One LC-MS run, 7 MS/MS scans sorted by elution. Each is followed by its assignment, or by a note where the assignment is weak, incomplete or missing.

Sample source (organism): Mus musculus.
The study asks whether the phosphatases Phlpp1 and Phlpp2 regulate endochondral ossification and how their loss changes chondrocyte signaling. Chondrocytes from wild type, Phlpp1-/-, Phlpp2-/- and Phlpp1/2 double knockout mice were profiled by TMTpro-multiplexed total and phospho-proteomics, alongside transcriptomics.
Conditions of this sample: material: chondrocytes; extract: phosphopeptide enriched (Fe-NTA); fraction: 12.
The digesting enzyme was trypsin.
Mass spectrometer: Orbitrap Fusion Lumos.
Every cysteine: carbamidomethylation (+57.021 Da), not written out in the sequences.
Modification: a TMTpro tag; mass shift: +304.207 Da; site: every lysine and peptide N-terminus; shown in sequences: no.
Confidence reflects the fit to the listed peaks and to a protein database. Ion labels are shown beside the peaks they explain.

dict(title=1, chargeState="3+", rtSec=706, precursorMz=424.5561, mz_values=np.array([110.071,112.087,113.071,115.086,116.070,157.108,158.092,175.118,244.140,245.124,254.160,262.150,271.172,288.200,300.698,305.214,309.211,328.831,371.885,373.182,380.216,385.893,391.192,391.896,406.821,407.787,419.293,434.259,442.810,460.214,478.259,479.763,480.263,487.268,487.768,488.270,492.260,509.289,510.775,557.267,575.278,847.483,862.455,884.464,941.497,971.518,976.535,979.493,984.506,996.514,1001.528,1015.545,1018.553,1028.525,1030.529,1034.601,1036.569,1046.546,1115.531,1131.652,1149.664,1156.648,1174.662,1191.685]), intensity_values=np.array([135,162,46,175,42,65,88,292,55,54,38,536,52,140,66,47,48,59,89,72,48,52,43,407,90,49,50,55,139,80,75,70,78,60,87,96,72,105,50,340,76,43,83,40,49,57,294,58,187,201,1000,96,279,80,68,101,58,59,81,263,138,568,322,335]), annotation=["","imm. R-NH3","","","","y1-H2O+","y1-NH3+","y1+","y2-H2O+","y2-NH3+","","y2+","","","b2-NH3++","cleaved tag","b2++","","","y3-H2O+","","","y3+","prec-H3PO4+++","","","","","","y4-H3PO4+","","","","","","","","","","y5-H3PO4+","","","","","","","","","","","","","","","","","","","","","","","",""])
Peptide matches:
1. RRPS(ph)ESR (0.85)
2. something else (0.15)
Monoisotopic mass: 1270.6468 Da
Share of listed intensity explained: 27%
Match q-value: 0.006
Organism: Mus musculus

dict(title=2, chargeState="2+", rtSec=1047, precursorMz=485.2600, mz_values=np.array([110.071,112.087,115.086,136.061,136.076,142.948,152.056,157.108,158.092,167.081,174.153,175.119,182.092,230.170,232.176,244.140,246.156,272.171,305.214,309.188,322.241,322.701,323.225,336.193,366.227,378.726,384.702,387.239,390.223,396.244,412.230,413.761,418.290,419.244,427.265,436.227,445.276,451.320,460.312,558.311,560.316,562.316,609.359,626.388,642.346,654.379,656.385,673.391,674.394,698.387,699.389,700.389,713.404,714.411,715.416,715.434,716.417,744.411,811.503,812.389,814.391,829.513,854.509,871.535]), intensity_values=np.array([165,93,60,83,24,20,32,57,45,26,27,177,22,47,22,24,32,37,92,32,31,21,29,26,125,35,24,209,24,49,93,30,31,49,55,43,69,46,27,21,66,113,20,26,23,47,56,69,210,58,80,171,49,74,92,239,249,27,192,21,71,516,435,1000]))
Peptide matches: no reliable match

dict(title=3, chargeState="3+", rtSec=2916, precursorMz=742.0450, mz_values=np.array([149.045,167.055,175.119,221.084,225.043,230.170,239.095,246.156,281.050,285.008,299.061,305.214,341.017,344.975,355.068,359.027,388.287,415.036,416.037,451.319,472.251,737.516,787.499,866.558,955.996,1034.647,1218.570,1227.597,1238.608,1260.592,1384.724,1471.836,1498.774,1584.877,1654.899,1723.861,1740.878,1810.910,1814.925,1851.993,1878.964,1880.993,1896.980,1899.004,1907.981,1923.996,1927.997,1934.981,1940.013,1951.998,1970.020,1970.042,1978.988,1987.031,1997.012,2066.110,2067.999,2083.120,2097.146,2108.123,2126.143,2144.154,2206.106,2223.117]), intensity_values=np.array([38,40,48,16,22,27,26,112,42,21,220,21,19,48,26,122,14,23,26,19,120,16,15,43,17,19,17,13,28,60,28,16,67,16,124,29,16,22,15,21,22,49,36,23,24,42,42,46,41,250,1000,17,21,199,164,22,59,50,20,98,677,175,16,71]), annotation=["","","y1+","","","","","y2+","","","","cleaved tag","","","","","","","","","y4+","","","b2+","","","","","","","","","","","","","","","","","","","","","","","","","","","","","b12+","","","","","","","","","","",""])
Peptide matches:
1. EKEEGETPEDPEAR (0.40)
2. something else (0.60)

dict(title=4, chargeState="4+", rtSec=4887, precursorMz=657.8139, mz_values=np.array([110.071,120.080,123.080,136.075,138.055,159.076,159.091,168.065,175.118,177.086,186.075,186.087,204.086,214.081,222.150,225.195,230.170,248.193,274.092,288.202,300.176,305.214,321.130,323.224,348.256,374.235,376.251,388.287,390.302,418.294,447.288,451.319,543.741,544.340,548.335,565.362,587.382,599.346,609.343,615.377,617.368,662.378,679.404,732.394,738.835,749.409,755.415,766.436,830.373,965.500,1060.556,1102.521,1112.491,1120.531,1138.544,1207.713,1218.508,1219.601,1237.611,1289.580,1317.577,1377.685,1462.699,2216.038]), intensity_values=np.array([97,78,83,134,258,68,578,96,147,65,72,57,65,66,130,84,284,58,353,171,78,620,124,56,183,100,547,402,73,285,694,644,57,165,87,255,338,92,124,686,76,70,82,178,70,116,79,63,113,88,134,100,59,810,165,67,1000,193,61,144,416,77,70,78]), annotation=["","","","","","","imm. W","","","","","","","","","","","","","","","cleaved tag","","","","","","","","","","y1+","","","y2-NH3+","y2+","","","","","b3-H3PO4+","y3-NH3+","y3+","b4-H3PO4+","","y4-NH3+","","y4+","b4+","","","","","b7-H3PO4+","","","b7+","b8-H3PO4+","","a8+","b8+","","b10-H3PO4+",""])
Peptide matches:
1. RS(ph)SDSWDVWGSGSASNNK (0.50)
2. RSS(ph)DSWDVWGSGSASNNK (0.40)
3. RSSDS(ph)WDVWGSGSASNNK (0.10)
Positional isomers that this scan does not fully resolve.
Organism: Mus musculus

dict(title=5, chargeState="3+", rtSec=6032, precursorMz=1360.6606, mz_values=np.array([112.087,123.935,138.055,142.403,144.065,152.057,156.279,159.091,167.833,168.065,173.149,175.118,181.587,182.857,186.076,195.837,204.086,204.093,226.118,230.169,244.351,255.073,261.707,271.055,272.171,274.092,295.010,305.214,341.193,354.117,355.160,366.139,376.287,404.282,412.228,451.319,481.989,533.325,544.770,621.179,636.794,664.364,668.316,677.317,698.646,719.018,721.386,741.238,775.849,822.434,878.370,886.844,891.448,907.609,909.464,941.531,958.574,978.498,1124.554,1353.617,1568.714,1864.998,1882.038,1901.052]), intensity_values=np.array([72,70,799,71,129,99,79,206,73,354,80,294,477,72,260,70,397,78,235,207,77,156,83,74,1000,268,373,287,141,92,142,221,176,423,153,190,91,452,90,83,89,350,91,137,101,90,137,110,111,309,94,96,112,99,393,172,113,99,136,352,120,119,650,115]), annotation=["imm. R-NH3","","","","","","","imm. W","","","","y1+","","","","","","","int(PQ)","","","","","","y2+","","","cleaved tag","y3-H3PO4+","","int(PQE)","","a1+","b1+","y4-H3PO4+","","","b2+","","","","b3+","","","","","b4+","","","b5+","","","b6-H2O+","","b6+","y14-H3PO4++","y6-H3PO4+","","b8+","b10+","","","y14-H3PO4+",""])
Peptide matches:
1. VEMGTSSQNDVDM(ox)SWIPQETLNQINKAS(ph)PR (0.90)
Monoisotopic mass: 4078.9626 Da
Share of listed intensity explained: 49%
Organism: Mus musculus

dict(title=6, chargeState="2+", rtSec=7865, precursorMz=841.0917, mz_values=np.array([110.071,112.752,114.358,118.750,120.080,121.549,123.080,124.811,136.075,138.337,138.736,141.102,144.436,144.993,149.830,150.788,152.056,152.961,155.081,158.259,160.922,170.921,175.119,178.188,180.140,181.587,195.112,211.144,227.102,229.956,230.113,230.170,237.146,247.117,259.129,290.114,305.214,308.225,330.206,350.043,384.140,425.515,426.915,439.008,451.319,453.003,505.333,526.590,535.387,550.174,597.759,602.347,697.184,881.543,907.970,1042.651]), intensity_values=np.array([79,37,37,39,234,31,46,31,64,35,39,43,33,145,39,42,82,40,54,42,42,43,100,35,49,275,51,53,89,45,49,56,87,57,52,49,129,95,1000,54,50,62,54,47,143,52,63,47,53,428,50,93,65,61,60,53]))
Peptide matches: not identified

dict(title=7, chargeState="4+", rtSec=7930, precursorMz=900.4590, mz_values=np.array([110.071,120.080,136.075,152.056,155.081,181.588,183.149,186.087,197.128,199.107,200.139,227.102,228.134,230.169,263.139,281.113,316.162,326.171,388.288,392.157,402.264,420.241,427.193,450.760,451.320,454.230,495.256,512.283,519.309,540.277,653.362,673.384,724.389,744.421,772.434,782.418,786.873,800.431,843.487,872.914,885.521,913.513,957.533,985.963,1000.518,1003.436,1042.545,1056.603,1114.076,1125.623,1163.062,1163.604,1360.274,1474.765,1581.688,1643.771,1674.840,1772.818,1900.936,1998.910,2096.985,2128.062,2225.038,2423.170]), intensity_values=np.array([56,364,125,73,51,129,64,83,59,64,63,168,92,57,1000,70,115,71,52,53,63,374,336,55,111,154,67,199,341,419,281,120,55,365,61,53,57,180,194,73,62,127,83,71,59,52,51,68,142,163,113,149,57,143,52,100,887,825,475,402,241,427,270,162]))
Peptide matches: unidentified